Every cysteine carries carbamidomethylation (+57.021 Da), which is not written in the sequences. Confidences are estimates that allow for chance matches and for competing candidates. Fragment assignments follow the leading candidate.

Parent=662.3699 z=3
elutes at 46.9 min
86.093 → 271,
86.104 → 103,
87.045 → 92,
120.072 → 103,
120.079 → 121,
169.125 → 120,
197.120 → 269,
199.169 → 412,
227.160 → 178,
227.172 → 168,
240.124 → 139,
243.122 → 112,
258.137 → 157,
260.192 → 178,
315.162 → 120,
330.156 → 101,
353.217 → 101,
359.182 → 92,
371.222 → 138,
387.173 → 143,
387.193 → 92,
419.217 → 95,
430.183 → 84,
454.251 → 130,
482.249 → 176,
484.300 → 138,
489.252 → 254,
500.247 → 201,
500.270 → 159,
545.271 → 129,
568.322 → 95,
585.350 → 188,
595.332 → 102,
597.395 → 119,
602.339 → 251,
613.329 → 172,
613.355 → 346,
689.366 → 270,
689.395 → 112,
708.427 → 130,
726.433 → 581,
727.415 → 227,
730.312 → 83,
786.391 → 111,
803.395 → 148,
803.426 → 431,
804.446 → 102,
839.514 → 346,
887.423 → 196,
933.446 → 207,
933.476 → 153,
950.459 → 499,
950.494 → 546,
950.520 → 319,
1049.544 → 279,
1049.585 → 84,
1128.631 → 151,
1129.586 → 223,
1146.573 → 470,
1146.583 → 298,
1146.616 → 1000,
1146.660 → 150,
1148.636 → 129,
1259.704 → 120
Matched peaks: 260.192 y2 +IK, 803.426 y7, 1146.616 y10 +QKS, 1259.704 y11 +I, 371.222 b3 +ELK, 597.395 b5 +IL, 726.433 b6 +E, 839.514 b7 +I, 484.300 b8²⁺ +Q, 1128.631 y10-H2O, 1129.586 y10-NH3, 353.217 b3-H2O, 708.427 b6-H2O, 86.093 imm L/I
Potential peptides:
  ELKILEIQKSELETAIK	90%
Precursor error: -29.1 ppm
Bonds covered: 7 of 16
Source protein: Peptide chain release factor 1 (prfA, Q9ZMZ0)
Location: 80-96
Neutral mass: 1984.088 Da

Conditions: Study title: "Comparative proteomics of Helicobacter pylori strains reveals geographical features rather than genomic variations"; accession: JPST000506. The sample: organism: Helicobacter pylori. Protein digestion was performed with trypsin.